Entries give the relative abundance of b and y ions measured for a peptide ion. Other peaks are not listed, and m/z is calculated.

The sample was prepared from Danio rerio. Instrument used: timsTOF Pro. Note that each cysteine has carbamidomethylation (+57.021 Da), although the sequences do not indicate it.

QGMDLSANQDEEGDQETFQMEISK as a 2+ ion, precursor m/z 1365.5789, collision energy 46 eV
mz 476.2715 abund 100 y4
mz 545.2388 abund 88 b5
mz 983.4866 abund 77 y8
mz 347.2289 abund 71 y3
mz 735.3705 abund 62 y6
mz 1112.5293 abund 52 y9
mz 607.3120 abund 45 y5
mz 703.3079 abund 45 b7
mz 632.2708 abund 43 b6
mz 1355.6147 abund 34 y11
mz 882.4390 abund 32 y7
mz 234.1448 abund 23 y2
mz 432.1548 abund 23 b4

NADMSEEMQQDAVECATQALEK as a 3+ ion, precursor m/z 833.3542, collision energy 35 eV
mz 920.4506 abund 100 y8
mz 795.8751 abund 91 y14 2+
mz 460.2766 abund 89 y4
mz 432.1548 abund 81 b4
mz 1049.4932 abund 77 y9
mz 276.1554 abund 72 y2
mz 648.2294 abund 72 b6
mz 460.7289 abund 70 y8 2+
mz 610.3030 abund 70 y11 2+
mz 389.2395 abund 64 y3
mz 925.9166 abund 58 y16 2+
mz 574.7844 abund 54 y10 2+
mz 588.3351 abund 53 y5
mz 1279.4565 abund 49 b11
mz 525.2502 abund 48 y9 2+
mz 519.1868 abund 47 b5
mz 908.3124 abund 46 b8
mz 301.1143 abund 43 b3
mz 689.3828 abund 38 y6
mz 777.2720 abund 38 b7
mz 990.4379 abund 38 y17 2+
mz 1350.4937 abund 37 b12
mz 731.8458 abund 35 y13 2+
mz 1033.9539 abund 35 y18 2+
mz 1148.5616 abund 28 y10
mz 760.4199 abund 23 y7
mz 1036.3710 abund 11 b9
mz 1219.5988 abund 11 y11
mz 1334.6256 abund 11 y12
mz 1449.5620 abund 11 b13

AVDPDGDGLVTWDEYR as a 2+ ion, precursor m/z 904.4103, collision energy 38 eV
mz 338.1823 abund 100 y2
mz 582.2518 abund 93 y4
mz 1138.5527 abund 73 y9
mz 1040.4895 abund 71 b11
mz 968.4472 abund 65 y7
mz 286.1397 abund 64 b3
mz 939.4418 abund 61 b10
mz 383.1925 abund 59 b4
mz 869.3788 abund 56 y6
mz 498.2195 abund 49 b5
mz 670.2679 abund 48 b7
mz 555.2409 abund 36 b6
mz 1081.5312 abund 28 y8
mz 1341.5957 abund 27 b13
mz 467.2249 abund 15 y3
mz 840.3734 abund 13 b9
mz 768.3311 abund 12 y5
mz 1310.6012 abund 12 y11

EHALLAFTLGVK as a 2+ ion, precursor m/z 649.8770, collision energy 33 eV
mz 338.1459 abund 100 b3
mz 267.1088 abund 73 b2
mz 735.4399 abund 52 y7
mz 848.5240 abund 49 y8
mz 303.2027 abund 36 y3
mz 961.6081 abund 32 y9
mz 451.2299 abund 26 b4
mz 1032.6451 abund 21 y10
mz 517.3344 abund 18 y5
mz 635.3511 abund 17 b6
mz 1053.5728 abund 14 b10
mz 416.2867 abund 11 y4
mz 564.3140 abund 11 b5
mz 664.4028 abund 7 y6
mz 246.1812 abund 6 y2
mz 883.4672 abund 5 b8
mz 782.4196 abund 4 b7
mz 996.5513 abund 1 b9

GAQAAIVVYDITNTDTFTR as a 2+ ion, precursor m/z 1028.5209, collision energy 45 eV
mz 399.1987 abund 100 b5
mz 524.2827 abund 47 y4
mz 512.2827 abund 31 b6
mz 276.1666 abund 28 y2
mz 423.2350 abund 25 y3
mz 257.1244 abund 23 b3
mz 328.1616 abund 21 b4
mz 1445.6907 abund 20 y12
mz 639.3097 abund 20 y5
mz 710.4196 abund 17 b8
mz 854.4003 abund 16 y7
mz 955.4479 abund 15 y8
mz 1202.6416 abund 15 b12
mz 740.3574 abund 13 y6
mz 873.4829 abund 9 b9
mz 1101.5939 abund 9 b11
mz 1346.6223 abund 9 y11
mz 1068.5320 abund 8 y9
mz 611.3511 abund 4 b7
mz 1183.5590 abund 4 y10

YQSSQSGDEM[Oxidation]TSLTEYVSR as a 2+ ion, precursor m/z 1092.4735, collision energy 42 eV
mz 361.2194 abund 100 y3
mz 262.1510 abund 65 y2
mz 754.3730 abund 59 y6
mz 292.1292 abund 52 b2
mz 954.4891 abund 46 y8
mz 1129.4103 abund 46 b10
mz 681.2839 abund 45 b6
mz 594.2518 abund 44 b5
mz 982.3748 abund 41 b9
mz 466.1932 abund 40 b4
mz 1055.5367 abund 38 y9
mz 853.3323 abund 36 b8
mz 379.1612 abund 34 b3
mz 524.2827 abund 33 y4
mz 867.4570 abund 33 y7
mz 1590.6952 abund 28 y14
mz 1202.5721 abund 24 y10
mz 738.3053 abund 22 b7
mz 1317.4900 abund 21 b12
mz 1230.4579 abund 20 b11
mz 653.3253 abund 12 y5
mz 1430.5740 abund 11 b13